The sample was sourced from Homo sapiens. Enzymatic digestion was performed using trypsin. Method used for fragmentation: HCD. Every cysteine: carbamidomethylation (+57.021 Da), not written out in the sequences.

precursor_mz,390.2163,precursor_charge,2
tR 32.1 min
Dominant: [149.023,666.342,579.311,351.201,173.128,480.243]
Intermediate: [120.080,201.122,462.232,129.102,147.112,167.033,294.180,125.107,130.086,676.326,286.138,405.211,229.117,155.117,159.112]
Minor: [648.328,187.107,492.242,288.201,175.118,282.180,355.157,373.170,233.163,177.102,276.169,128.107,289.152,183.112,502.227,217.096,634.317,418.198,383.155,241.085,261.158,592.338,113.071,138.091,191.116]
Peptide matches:
  LSVQ(+0.98)GFK 0.99
PTMs: deamidation on Q4
Chemical formula: C36H58N8O11
Precursor error: -5.7 ppm
Share of listed intensity explained: 67%
Taxon: Homo sapiens
Observed mass: 778.418 Da
Residues the ladder does not order: none
Identified fragments:
mz,ion
120.080,F immonium
129.102,y_1-H2O
130.086,y_1-NH3
147.112,y_1
159.112,internal-SV-CO
173.128,a_2
183.112,b_2-H2O
187.107,internal-SV
201.122,b_2
229.117,internal-VQ(+0.98)
276.169,y_2-H2O
282.180,b_3-H2O
286.138,internal-VQ(+0.98)G
294.180,y_2
351.201,y_3
373.170,internal-SVQ(+0.98)G
462.232,y_4-H2O
480.243,y_4
579.311,y_5
648.328,y_6-H2O
666.342,y_6